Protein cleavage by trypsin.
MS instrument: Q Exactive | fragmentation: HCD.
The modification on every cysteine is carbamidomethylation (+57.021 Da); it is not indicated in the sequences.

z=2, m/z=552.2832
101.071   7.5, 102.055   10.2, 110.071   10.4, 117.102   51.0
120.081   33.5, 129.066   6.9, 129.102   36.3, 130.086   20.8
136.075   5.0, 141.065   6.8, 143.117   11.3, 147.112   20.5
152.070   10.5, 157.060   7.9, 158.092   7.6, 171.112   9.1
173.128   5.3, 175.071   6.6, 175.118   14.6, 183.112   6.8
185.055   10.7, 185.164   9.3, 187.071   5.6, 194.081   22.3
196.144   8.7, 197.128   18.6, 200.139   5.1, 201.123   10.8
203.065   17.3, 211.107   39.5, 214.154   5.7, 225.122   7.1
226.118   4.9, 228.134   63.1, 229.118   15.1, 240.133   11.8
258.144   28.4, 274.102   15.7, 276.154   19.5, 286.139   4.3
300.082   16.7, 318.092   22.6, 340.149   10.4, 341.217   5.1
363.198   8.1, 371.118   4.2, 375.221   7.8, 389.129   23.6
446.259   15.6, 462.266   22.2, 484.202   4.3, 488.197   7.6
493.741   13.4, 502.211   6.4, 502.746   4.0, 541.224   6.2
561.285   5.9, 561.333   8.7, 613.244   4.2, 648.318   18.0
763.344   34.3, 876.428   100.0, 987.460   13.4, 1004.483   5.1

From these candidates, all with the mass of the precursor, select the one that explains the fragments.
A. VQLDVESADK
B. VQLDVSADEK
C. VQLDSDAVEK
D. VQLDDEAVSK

C
b and y ion matches: 8 for A, 9 for B, 12 for C and 8 for D.

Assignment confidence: very high
Fragment matches: imm Q 101.07; imm E 102.06; y1-18 129.10; y1-17 130.09; AV-28 internal 143.12; y1 147.11; AV internal 171.11; DS-28 internal 175.07; DS-18 internal 185.06; DA internal 187.07; a2 200.14; LD-28 internal 201.12; DS internal 203.07; b2-17 211.11; b2 228.13; LD internal 229.12; y2-18 258.14; SDA internal 274.10; y2 276.15; DAV internal 286.14; DSD-18 internal 300.08; DSD internal 318.09; b3 341.22; y3 375.22; DSDA internal 389.13; y4 446.26; y9-18^2 493.74; y9^2 502.75; y5 561.29; y6 648.32; y7 763.34; y8 876.43; y9-17 987.46; y9 1004.48